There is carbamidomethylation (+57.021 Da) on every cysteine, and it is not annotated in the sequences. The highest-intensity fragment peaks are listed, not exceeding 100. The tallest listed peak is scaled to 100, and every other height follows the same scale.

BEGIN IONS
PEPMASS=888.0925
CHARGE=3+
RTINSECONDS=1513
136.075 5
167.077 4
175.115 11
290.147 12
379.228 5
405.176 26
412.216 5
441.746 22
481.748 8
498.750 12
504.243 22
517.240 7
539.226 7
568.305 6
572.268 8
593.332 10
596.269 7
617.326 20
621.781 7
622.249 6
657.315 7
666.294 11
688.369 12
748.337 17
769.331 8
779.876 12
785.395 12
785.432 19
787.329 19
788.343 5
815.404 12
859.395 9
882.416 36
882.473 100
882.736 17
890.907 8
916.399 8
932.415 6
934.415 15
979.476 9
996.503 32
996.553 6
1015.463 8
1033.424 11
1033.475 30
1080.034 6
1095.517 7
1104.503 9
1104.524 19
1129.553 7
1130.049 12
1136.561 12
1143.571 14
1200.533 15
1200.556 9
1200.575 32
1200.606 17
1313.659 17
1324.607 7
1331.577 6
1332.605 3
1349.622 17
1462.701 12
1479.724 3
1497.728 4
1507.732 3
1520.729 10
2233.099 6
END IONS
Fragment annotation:
136.08 immonium Y
175.12 y1
290.15 y2
405.18 y3
441.75 y8^2+
498.75 y9^2+
504.24 y4
539.23 b4
572.27 y10^2+
593.33 internal-PPALVD
617.33 y5
657.32 y12^2+
688.37 y6
769.33 b6-H2O
779.88 y15^2+
785.43 y7
787.33 b6
788.34 b6 iso1
815.40 y16^2+
882.42 precursor-NH3^3+
882.47 y8
882.74 precursor-NH3^3+ iso1
916.40 b7-H2O
934.42 b7
979.48 y9-NH3
996.50 y9
1015.46 b8-H2O
1033.48 b8
1104.50 b9
1136.56 y11-CH4SO
1143.57 y10
1200.58 y11
1313.66 y12
1331.58 b12-H2O
1349.62 b12
1462.70 b13
Best candidate: YLDM[+15.9949]FTFVASSALGM[+15.9949]NPPALVDDR 99%
Mods: oxidation on M4 and oxidation on M15 | Monoisotopic mass: 2661.2455 Da | Mass error: +3.8 ppm | Cleavages seen: 17 of 23 | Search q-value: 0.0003

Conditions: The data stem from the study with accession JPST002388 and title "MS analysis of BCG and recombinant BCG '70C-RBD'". Conditions of this sample: organism: Mycobacterium bovis BCG; medium: Sauton medium; extract: SDS-PAGE gel band, in-gel trypsin digest. Protease: trypsin. The spectra were recorded on TripleTOF 5600.